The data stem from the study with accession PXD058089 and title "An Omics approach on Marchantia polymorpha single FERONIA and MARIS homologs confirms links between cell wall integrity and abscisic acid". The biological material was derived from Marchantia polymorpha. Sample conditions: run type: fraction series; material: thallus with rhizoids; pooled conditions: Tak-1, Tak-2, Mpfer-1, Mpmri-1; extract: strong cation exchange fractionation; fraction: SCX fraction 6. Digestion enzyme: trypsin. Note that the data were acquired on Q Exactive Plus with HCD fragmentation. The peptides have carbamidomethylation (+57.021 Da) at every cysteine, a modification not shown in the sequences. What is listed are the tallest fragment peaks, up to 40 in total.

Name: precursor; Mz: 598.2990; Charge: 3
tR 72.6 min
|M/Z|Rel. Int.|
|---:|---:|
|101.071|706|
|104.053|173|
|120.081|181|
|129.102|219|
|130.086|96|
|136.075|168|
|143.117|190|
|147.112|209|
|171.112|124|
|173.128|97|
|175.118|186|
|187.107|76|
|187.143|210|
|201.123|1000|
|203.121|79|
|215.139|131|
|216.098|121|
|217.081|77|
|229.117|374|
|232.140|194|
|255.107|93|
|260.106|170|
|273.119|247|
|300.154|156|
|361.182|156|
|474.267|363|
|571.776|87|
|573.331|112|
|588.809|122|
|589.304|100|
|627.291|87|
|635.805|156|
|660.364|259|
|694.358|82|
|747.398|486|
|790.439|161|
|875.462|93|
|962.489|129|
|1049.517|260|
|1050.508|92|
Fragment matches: 101.071 -> imm. Q | 747.398 -> y7 | 474.267 -> y4 | 1049.517 -> y10 | 660.364 -> y6 | 273.119 -> b3 | 232.140 -> y2 | 175.118 -> y1 | 104.053 -> imm. M | 260.106 -> internal GAM | 300.154 -> internal IEG | 361.182 -> y3 | 962.489 -> y9 | 573.331 -> y5 | 255.107 -> b3-18 | 875.462 -> y8 | 627.291 -> b7-18
Assignment: GSQIGAMVSSQSSVIEGR [high]
Mods: none; Formula: C72H125N23O28S; Theoretical neutral mass: 1791.8785 Da; Mass error: -1.9 ppm; Bond coverage: 11 of 17; Observed mass: 1791.875 Da; Residues whose order the peaks leave open: G1-Q3, I4-V8